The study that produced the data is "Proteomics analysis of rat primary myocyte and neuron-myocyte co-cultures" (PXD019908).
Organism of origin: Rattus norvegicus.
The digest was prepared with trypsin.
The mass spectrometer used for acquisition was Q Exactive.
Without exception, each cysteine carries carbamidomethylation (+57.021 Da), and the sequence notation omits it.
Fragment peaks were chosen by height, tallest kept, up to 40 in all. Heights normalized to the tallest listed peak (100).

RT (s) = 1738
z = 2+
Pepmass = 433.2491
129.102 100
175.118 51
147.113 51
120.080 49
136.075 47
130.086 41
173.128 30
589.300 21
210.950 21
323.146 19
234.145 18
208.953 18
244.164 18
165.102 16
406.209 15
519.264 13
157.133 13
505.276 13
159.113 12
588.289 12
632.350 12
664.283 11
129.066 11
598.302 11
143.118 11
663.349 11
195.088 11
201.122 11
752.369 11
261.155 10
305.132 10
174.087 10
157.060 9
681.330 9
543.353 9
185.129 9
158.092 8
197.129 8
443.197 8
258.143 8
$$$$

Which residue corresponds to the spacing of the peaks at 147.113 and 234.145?
For a gap of 87.032, the match is serine (S), with residue mass 87.032.

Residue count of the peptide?
8 residues in total.

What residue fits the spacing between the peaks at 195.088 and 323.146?
The residue matching the gap of 128.058 is glutamine (Q), residue mass 128.059.

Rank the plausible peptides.
HGQPVLSK, probability 90%

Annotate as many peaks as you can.
147.11 = y1 | 234.15 = y2 | 543.35 = y5 | 195.09 = b2 | 323.15 = b3 | 519.26 = b5 | 632.35 = b6 | 129.10 = y1-H2O | 130.09 = y1-NH3 | 305.13 = b3-H2O

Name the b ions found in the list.
b2, b3, b5 and b6.

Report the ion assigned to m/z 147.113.
The peak at m/z 147.113 is the ion y1, which here means the last residue (K), charge 1+.

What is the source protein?
Myosin light chain kinase, smooth muscle (Mylk, D3ZFU9), residues 140 to 147.

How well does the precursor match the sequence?
The calculated m/z is 433.2482, so the error is +2.2 ppm.